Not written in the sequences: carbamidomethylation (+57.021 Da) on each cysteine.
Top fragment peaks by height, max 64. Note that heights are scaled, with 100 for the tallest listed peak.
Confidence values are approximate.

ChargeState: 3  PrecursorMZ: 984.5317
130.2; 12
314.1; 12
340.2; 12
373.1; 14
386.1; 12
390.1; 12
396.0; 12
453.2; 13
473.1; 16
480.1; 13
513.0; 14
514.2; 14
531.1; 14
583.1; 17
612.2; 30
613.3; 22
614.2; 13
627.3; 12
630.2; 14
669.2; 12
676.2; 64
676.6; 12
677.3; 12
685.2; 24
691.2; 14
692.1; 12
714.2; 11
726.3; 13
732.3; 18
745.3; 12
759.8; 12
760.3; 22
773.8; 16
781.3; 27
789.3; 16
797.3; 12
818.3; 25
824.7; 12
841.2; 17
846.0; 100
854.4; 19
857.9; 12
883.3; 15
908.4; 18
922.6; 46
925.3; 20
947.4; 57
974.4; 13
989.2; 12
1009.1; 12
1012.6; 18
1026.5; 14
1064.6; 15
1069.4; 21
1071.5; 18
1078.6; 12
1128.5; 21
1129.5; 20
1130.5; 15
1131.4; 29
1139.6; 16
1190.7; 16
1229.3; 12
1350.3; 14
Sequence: KNTVAIVTDGSAVLGLGNLGPGGALPVM[+15.9949]EGK, 0.90
Formula: C128H219N35O42S
Precursor mass error: -2.2 ppm
Explained intensity: 21%
Backbone bonds with an ion: 10 of 30
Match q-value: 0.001
Species: Trichodesmium erythraeum
Neutral mass: 2950.573 Da
Residues whose order the peaks leave open: K1-A5, T8-G15, L16-L19, G22-A24, P26-V27, M28-K31
Identified fragments: 480.1 y4; 676.2 y6; 789.3 y7; 974.4 y10; 1071.5 y11; 1128.5 y12; 514.2 b5; 627.3 b6; 314.1 b6++; 726.3 b7; 714.2 b15++; 1069.4 b11-NH3; 1139.6 b12-H2O; 1009.1 b22-H2O++

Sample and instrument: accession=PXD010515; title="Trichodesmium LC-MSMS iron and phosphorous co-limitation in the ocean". This sample is of Trichodesmium erythraeum IMS101 origin. Recorded for this sample: strain: IMS101. Enzyme: trypsin. Instrument of acquisition: Orbitrap Fusion. Fragments were measured at unit resolution, so match them within 0.5 m/z.